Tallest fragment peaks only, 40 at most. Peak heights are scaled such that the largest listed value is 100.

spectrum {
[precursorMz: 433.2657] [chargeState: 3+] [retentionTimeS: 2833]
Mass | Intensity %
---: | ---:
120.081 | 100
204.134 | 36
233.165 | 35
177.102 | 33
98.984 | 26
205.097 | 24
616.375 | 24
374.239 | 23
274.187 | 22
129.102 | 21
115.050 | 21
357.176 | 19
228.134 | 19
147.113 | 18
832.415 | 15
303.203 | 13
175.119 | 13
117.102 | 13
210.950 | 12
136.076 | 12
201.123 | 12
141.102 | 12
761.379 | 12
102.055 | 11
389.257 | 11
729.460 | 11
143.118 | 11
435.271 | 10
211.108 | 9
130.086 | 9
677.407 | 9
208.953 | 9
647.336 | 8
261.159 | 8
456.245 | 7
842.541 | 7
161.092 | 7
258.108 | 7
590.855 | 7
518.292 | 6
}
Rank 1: VQEVLLK[GG]AVGK
Reliability: confident, 99%
Other candidates: none
Modifications: a diglycine remnant of ubiquitin on K7 | Elemental formula: C58H104N16O17 | Theoretical neutral mass: 1296.7765 Da | Explained intensity: 34% | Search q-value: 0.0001 | Organism: Mus musculus
Ion assignments: 147.113 y1 | 204.134 y2 | 303.203 y3 | 374.239 y4 | 616.375 y5 | 729.460 y6 | 842.541 y7 | 228.134 b2 | 357.176 b3 | 456.245 b4 | 129.102 y1-H2O | 130.086 y1-NH3 | 590.855 y10-H2O 2+ | 211.108 b2-NH3 | 102.055 E immonium

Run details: The sample was prepared from Mus musculus. Sample details: material: macrophages; treatment: vehicle (PBS); extract: K-ε-GG ubiquitin remnant peptide enrichment. The enzyme used for digestion was trypsin. These are HCD spectra acquired on Q Exactive.